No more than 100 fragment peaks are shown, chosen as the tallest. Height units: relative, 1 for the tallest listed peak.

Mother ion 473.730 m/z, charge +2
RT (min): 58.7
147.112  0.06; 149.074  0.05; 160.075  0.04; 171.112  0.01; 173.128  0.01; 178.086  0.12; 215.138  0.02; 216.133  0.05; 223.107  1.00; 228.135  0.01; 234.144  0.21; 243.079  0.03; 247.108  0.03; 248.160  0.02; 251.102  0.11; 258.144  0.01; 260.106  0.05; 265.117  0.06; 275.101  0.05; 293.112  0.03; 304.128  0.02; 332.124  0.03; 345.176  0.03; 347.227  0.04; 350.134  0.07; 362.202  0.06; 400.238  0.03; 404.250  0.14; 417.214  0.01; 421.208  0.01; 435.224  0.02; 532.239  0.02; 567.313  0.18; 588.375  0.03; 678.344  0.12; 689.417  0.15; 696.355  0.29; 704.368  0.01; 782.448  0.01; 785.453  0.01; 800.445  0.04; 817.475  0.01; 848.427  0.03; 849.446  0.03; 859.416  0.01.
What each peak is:
- 147.112: y1
- 234.144: y2
- 347.227: y3
- 404.250: y4
- 567.313: y5
- 696.355: y6
- 859.416: y7
- 251.102: b2
- 216.133: y2-H2O
- 678.344: y6-H2O
- 421.208: y7-H2O 2+
- 223.107: a2
- 171.112: internal GL
- 258.144: internal GLS
- 265.117: internal YE-CO
- 275.101: internal YE-H2O
- 293.112: internal YE
- 332.124: internal EYG-H2O
- 350.134: internal EYG
Sequences that fit:
1. SYEYGLSK (99%)
Modified residues: none
Formula: C43H63N9O15
Calculated mass: 945.4444 Da
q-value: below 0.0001
Order not shown by the fragments: none

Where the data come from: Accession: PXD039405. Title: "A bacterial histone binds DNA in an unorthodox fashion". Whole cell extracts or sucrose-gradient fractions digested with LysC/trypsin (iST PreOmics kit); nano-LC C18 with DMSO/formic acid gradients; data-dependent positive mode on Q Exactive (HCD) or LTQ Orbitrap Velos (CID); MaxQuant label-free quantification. Sample conditions: organism: Bdellovibrio bacteriovorus; material: cells; extract: whole cell extract; method: Q Exactive, HCD, 120 min gradient. Protein digestion was performed with trypsin. For these spectra the fragmentation method was HCD.